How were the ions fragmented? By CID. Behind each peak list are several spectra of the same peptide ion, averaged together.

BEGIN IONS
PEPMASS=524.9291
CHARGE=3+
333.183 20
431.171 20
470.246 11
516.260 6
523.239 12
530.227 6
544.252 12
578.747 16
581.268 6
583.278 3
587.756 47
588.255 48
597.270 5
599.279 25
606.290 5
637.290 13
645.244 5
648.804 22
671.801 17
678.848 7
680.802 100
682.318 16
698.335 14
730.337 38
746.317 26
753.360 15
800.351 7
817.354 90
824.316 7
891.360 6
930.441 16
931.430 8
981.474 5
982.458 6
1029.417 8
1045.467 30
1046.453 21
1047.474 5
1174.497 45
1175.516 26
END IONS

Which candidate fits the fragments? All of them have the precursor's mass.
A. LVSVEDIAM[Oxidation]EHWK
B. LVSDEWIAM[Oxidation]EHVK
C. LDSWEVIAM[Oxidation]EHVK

A. Matched fragment ions of the b and y series: 13 for A, 4 for B and 1 for C.

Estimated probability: 0.99
Ions assigned: 333.183 -> y2; 431.171 -> int. SVED; 470.246 -> y3; 523.239 -> y8²⁺; 578.747 -> y9-H2O²⁺; 581.268 -> y4-H2O; 587.756 -> y9²⁺; 588.255 -> y9²⁺ 13C; 599.279 -> y4; 637.290 -> y10²⁺; 648.804 -> y11-CH4SO²⁺; 671.801 -> y11-H2O²⁺; 680.802 -> y11²⁺; 682.318 -> y5-CH4SO; 698.335 -> y12-CH4SO²⁺; 730.337 -> y12²⁺; 746.317 -> y5; 753.360 -> y6-CH4SO; 817.354 -> y6; 930.441 -> y7; 931.430 -> y7 13C; 981.474 -> y8-CH4SO; 1045.467 -> y8; 1046.453 -> y8 13C; 1047.474 -> y8 13C2; 1174.497 -> y9; 1175.516 -> y9 13C